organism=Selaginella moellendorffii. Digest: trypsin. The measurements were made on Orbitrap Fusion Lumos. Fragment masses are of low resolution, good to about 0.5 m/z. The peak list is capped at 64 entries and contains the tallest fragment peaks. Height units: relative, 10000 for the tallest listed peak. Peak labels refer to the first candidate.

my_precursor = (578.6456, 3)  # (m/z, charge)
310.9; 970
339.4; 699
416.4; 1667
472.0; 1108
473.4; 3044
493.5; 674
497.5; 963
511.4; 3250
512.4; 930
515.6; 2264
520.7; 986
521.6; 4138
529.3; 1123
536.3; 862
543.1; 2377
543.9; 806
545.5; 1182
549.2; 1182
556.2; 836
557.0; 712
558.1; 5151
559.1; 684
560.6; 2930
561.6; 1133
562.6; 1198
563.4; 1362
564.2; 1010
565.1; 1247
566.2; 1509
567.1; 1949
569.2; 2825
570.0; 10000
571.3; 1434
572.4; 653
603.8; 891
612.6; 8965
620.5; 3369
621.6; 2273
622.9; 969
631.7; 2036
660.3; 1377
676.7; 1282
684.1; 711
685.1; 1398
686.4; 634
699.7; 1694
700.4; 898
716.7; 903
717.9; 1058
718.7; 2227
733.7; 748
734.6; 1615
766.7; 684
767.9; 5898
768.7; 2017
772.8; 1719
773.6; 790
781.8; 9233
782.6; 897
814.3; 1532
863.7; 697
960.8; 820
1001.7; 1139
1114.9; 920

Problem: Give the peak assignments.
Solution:
  416.4 y3 +LQR
  473.4 y4 +G
  620.5 y5 +F
  310.9 y5²⁺
  612.6 y10²⁺
  676.7 y11²⁺ +Q
  781.8 y13²⁺ +PL
  511.4 b5
  1001.7 b9
  1114.9 b10 +I
  558.1 b10²⁺
  631.7 b11²⁺ +F
  660.3 b12²⁺ +G
  716.7 b13²⁺ +L
  493.5 b5-H2O
  512.4 b5 isotope

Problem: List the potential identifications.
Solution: ATPLQPYTEIFGLQR [0.99]

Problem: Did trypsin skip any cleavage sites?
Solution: No missed sites.

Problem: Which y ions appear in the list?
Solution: y3, y4, y5, y10, y11 and y13.